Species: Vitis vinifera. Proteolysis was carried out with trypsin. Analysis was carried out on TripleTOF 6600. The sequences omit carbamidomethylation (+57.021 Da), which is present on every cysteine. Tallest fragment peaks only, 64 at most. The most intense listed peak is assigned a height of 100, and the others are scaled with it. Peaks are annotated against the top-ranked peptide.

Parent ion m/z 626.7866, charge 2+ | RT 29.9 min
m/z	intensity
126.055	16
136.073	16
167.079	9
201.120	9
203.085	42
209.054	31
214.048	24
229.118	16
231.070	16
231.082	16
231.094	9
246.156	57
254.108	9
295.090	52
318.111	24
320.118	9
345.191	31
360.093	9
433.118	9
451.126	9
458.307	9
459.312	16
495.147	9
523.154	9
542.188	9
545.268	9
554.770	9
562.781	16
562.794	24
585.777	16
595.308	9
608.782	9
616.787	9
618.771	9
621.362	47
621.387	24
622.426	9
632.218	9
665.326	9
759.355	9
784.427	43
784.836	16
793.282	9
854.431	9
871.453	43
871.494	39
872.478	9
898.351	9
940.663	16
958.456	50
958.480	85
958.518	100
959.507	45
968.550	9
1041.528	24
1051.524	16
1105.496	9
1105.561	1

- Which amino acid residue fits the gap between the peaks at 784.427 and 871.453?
  The separation is 87.026, consistent with serine (S) at residue mass 87.032.

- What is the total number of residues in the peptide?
  10 residues.

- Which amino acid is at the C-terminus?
  It is arginine (R).

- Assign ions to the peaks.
  246.16: y2 +AR, 458.31: y4 +LV, 621.36: y5 +Y, 784.43: y6 +Y, 871.45: y7 +S, 958.52: y8 +S, 1105.56: y9 +M[Oxidation], 632.22: b5, 854.43: y7-NH3, 1041.53: y9-CH4SO, 231.08: b2-CH4SO, 318.11: b3-CH4SO, 451.13: b4-H2O, 136.07: imm. Y, 959.51: y8 M+1

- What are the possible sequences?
  M[Oxidation]M[Oxidation]SSYYLVAR (prob. 0.99)

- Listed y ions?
  y2, y4, y5, y6, y7, y8 and y9.

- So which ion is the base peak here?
  The ion at m/z 958.518 is y8, corresponding to the last 8 residues (SSYYLVAR), charge 1+.

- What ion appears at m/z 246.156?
  The ion y2 gives the peak at m/z 246.156; it corresponds to the last 2 residues (AR), charge 1+.